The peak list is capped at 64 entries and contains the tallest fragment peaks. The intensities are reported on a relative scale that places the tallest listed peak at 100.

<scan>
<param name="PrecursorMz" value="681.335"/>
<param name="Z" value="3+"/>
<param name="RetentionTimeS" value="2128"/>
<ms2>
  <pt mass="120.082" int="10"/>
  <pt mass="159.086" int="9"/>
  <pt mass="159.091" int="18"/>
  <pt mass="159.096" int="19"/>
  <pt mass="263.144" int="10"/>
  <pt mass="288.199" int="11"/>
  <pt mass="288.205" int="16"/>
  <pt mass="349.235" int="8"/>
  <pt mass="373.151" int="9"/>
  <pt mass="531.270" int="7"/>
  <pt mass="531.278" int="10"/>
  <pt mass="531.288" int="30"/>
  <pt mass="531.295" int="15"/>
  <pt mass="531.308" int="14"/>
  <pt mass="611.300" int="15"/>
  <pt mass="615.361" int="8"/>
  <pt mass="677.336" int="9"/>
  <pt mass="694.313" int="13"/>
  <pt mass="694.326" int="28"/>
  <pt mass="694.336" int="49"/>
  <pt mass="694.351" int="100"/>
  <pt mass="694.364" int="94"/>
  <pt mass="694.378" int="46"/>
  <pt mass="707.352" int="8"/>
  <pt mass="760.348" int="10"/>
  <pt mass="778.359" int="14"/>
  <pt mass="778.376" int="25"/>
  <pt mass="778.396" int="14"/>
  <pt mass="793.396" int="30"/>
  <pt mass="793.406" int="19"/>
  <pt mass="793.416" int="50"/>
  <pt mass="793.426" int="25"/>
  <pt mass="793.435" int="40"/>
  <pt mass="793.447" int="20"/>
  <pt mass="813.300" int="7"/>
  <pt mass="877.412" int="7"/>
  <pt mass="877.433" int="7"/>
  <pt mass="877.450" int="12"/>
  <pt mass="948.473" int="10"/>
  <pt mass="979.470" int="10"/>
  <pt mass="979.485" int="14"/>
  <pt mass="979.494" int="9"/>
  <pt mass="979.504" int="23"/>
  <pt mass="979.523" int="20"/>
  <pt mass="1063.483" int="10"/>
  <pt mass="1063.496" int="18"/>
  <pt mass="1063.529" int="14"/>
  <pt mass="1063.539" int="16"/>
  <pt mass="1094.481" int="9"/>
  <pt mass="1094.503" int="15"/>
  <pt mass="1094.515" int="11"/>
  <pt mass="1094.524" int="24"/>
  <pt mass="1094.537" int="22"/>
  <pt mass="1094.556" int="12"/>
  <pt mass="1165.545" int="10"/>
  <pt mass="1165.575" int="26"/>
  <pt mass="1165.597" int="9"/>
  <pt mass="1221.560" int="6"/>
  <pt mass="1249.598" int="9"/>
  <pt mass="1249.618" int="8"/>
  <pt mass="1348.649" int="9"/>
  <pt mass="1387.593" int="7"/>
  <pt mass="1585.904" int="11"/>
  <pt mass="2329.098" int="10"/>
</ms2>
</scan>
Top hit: FDKTQSAVADWVYNELR, 99%
Modifications: none
Calculated monoisotopic mass: 2040.9905 Da
Share of listed intensity explained: 34%
Backbone bonds with an ion: 8 of 16
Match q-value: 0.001
Source protein: Toll-like receptor 9 (TLR9, Q9NR96)
Taxon: Homo sapiens
Identified fragments: 288.21 y_2, 531.29 y_4, 694.35 y_5, 793.42 y_6, 979.50 y_7, 1094.52 y_8, 1165.58 y_9, 778.38 b_7, 877.43 b_8, 948.47 b_9, 1063.50 b_10, 1249.60 b_11, 1348.65 b_12, 677.34 y_5-NH3, 760.35 b_7-H2O, 373.15 internal-ADW, 120.08 F immonium, 159.09 W immonium

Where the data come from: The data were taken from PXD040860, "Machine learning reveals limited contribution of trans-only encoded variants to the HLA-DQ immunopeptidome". Organism of origin: Homo sapiens. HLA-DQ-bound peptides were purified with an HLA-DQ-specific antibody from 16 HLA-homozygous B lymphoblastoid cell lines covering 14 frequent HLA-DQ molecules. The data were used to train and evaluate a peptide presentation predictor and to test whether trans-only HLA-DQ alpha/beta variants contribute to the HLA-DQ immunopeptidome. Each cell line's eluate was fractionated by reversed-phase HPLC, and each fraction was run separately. Experimental condition: run type: fraction series; strain: IHW09063; material: HLA-homozygous B lymphoblastoid cells; medium: RPMI with 15% fetal bovine serum and sodium pyruvate; extract: HLA-DQ-bound peptides (SPVL3 antibody affinity eluate); fraction: RP-HPLC fraction 26. Which protease was used? None; the peptides were measured undigested. The peptides were measured on TripleTOF 5600.